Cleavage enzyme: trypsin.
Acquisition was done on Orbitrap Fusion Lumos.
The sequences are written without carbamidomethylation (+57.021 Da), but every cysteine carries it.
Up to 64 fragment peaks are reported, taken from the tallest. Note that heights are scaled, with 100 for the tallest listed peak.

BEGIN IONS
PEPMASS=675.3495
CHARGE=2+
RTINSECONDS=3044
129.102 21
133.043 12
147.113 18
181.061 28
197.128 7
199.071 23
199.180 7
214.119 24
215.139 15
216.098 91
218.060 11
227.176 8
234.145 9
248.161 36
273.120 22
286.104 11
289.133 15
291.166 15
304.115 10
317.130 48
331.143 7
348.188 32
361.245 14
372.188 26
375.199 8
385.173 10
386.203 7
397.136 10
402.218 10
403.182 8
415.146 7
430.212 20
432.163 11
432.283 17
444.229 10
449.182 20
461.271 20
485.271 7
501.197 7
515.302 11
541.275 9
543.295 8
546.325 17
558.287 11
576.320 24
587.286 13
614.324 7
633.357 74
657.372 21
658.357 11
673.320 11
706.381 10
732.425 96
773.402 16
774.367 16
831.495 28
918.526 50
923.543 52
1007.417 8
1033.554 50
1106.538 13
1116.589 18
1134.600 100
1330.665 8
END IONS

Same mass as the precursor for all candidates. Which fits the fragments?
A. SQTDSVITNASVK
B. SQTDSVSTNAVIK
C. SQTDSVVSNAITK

SQTDSVVSNAITK, candidate C.

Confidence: 99%
Assignments: y(1) at 147.113, y(2) at 248.161, y(3) at 361.245, y(4) at 432.283, y(5) at 546.325, y(6) at 633.357, y(7) at 732.425, y(8) at 831.495, y(9) at 918.526, y(10) at 1033.554, y(11) at 1134.600, b(2) at 216.098, y(1)-H2O at 129.102, y(11)-H2O at 1116.589, b(2)-NH3 at 199.071, b(4)-NH3 at 415.146, b(5)-H2O at 501.197, IT-H2O internal at 197.128, IT internal at 215.139, SNA internal at 273.120, TDS-H2O internal at 286.104, TDS internal at 304.115, VSNA internal at 372.188, SNAI internal at 386.203, TDSV internal at 403.182